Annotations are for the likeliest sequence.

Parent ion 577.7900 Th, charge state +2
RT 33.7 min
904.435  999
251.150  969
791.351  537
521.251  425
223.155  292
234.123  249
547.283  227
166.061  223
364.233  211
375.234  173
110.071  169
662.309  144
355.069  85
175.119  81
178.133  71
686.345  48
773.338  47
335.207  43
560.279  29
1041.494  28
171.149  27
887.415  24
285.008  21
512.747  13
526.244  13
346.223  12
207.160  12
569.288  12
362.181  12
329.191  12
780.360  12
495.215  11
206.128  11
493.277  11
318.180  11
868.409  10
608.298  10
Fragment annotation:
175.119 → y(1) +R
375.234 → y(3) +SI
547.283 → y(5) +GD
662.309 → y(6) +D
791.351 → y(7) +E
904.435 → y(8) +I
1041.494 → y(9) +H
521.251 → y(9)^2+
251.150 → b(2) +LH
364.233 → b(3) +I
493.277 → b(4) +E
608.298 → b(5) +D
773.338 → y(7)-18
887.415 → y(8)-17
346.223 → b(3)-18
223.155 → a(2)
110.071 → imm H
Leading candidate: LHIEDGDSIR
Probability: 0.90
Could also be: none
Mods: none; Theoretical neutral mass: 1153.5728 Da; Error: -6.3 ppm; Bonds covered: 7 of 9; Order not fixed by the main ion series: G6-D7, S8-I9

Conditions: The sample originates from Homo sapiens. Fragmentation by HCD.